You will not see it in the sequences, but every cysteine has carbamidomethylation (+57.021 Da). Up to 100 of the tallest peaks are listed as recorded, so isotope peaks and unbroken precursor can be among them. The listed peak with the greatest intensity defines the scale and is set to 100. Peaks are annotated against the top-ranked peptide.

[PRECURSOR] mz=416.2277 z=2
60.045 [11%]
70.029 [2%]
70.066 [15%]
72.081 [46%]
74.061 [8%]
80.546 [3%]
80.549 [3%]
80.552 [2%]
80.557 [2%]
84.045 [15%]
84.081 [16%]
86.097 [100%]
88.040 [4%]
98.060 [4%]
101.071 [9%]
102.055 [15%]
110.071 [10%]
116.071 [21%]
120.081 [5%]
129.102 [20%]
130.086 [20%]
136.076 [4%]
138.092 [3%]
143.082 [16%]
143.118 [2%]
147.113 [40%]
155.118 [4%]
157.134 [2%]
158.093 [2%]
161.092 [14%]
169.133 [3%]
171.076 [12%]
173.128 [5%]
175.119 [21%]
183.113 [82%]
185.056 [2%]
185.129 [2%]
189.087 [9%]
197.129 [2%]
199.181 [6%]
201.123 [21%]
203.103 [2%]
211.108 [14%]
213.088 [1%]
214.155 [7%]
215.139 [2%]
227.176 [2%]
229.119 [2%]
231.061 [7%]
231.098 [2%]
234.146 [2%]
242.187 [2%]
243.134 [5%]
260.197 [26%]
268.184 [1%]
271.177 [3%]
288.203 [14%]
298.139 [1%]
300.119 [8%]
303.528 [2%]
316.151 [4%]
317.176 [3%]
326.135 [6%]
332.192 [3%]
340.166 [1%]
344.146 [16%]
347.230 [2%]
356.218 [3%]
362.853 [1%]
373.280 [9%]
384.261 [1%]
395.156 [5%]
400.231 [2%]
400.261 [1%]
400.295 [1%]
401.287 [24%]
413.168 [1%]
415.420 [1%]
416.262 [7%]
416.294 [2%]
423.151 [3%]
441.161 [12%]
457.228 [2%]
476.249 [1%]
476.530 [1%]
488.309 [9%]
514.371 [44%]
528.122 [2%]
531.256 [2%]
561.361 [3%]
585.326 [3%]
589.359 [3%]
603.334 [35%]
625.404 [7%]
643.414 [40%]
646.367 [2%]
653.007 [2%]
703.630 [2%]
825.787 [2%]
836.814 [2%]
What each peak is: 72.081: V immonium; 84.045: E-H2O immonium; 84.081: K-NH3 immonium; 86.097: L/I immonium; 88.040: D immonium; 102.055: a1; 129.102: y1-H2O; 130.086: y1-NH3; 147.113: y1; 201.123: a2; 211.108: b2-H2O; 229.119: b2; 242.187: y2-H2O; 260.197: y2; 316.151: a3; 326.135: b3-H2O; 344.146: b3; 373.280: y3; 441.161: b4-H2O; 457.228: int DDIL; 488.309: y4; 585.326: y5-H2O; 603.334: y5
Peptide: EVDDILK [98%]
Mods: none
Precursor error: +2.8 ppm
Share of listed intensity explained: 46%
Cleavages seen: 5 of 6
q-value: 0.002
Source protein: Uncharacterized protein (G4M005)
Taxon: Schistosoma mansoni
Precursor neutral mass: 830.441 Da

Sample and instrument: Material from Schistosoma mansoni was analysed. Enzyme used for proteolysis: trypsin.